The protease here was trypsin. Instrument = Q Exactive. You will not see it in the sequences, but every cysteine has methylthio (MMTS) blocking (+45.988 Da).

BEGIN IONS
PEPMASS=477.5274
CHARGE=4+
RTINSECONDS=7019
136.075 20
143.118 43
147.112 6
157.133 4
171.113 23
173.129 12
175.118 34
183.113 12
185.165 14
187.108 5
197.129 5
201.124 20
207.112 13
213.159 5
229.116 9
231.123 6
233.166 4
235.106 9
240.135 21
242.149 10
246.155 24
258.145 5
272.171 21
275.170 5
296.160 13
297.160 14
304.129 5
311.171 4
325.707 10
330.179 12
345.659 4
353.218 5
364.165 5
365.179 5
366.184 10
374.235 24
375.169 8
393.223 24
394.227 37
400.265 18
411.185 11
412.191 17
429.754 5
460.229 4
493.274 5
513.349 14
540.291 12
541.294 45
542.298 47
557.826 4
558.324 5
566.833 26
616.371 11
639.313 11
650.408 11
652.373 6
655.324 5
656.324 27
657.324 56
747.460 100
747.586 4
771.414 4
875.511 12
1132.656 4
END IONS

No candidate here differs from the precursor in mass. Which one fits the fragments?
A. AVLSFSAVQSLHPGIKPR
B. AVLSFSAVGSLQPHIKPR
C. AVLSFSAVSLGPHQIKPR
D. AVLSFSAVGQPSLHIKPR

Chosen: B (AVLSFSAVGSLQPHIKPR). Matched b and y fragment ions: 8 for A, 13 for B, 9 for C and 10 for D.

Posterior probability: 99%
Peak assignments:
  747.460 y6
  143.118 a2
  175.118 y1
  566.833 y10++
  374.235 y6++
  171.113 b2
  272.171 y2
  240.135 SAV-H2O internal
  400.265 y3
  513.349 y4
  875.511 y7
  616.371 y11++
  650.408 y5
  325.707 y5++
  258.145 SAV internal
  353.218 b4-H2O
  429.754 y7-NH3++
  558.324 y10-H2O++ iso1
  557.826 y10-H2O++
  1132.656 y10